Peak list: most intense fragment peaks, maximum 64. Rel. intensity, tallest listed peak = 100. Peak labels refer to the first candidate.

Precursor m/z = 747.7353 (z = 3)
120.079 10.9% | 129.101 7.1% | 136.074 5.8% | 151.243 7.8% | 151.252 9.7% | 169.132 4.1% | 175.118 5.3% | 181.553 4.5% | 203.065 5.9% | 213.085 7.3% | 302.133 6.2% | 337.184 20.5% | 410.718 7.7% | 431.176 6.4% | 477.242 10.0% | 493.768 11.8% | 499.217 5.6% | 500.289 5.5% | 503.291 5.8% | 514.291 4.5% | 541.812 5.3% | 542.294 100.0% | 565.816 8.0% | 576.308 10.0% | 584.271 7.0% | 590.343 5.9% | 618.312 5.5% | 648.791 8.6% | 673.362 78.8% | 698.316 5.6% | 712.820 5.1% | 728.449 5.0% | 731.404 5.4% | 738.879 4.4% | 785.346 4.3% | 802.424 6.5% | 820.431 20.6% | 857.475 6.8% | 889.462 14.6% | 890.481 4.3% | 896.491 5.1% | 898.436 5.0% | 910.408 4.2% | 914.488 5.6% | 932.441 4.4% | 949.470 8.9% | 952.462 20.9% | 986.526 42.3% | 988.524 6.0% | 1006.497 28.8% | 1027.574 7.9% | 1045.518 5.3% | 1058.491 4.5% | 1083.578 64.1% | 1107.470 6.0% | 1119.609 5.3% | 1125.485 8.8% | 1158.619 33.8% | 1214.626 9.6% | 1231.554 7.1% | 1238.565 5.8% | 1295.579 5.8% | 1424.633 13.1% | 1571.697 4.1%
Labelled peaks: [(175.118, "y1 +R"), (503.291, "y4 +QLS"), (618.312, "y5 +D"), (731.404, "y6 +L"), (889.462, "y8 +SA"), (986.526, "y9 +P"), (493.768, "y9^2+"), (1083.578, "y10 +P"), (542.294, "y10^2+"), (1214.626, "y11 +M"), (203.065, "b2 +SD"), (302.133, "b3 +V"), (431.176, "b4 +E"), (914.488, "b9"), (1027.574, "b10 +I"), (514.291, "b10^2+"), (1158.619, "b11 +M"), (896.491, "b9-H2O")]
Peptide call: SDVEKGGKIIMPPSALDQLSR
Reliability: very strong, 99%
Mods: none
Precursor mass error: +0.3 ppm
Share of listed intensity explained: 44%
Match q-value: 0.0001
Protein: Ubiquitin recognition factor in ER-associated degradation protein 1 (UFD1, Q92890)
Position in protein: 38-58
Organism: Homo sapiens
Order not shown by the fragments: S1-D2, K5-I9, S14-A15, Q18-S20
Probable co-eluting peptide: GAPDPRVDDDSLGEFPVTNSR (3+), giving y4 477.242, y5 576.308, y6 673.362, y7 820.431, y8 949.470, y9 1006.497, b12 1238.565, b13 1295.579, b15 1571.697

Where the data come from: The sample was taken from Homo sapiens. The sample: strain: HAP1; material: cells; genotype: ADO knockout, transfected with JUNB-FLAG plasmid; health: chronic myelogenous leukemia derived cell line; treatment: non-targeting control siRNA; dose: 25 nM siRNA; medium: IMDM; extract: JUNB-FLAG immunoprecipitation (Flag-Trap), Arg-C digest. Acquisition: HCD on Orbitrap Eclipse.